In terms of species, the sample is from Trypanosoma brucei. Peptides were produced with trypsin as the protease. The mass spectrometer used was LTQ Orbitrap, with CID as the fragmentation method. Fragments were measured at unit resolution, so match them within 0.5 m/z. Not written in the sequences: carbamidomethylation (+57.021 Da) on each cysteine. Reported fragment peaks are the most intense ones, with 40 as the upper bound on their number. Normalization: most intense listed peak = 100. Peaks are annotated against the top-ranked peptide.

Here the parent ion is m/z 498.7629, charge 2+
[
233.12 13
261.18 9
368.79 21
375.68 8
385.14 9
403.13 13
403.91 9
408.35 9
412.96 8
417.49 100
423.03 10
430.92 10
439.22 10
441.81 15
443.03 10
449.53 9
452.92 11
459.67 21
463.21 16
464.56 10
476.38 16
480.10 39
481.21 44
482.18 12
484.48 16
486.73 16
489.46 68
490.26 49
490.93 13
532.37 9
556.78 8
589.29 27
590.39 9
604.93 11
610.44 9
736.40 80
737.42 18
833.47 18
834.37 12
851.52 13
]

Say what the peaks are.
{"y5": 532.37, "y6 +G": 589.29, "y7 +F": 736.40, "y7(2+)": 368.79, "y8 +P": 833.47, "y8(2+)": 417.49, "a2": 233.12, "y2 or b2": 261.18, "b3 or y8-H2O(2+)": 408.35, "p-H2O(2+)": 489.46, "y6 M+1": 590.39, "y7 M+1": 737.42, "y8 M+1": 834.37}

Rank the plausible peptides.
1. YPFGASINK, firm, 99%

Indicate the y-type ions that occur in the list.
y5, y6, y7 and y8.

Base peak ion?
The ion y8(2+) accounts for m/z 417.49: the last 8 residues (PFGASINK), charge 2+.

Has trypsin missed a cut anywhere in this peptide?
Missed sites: 0.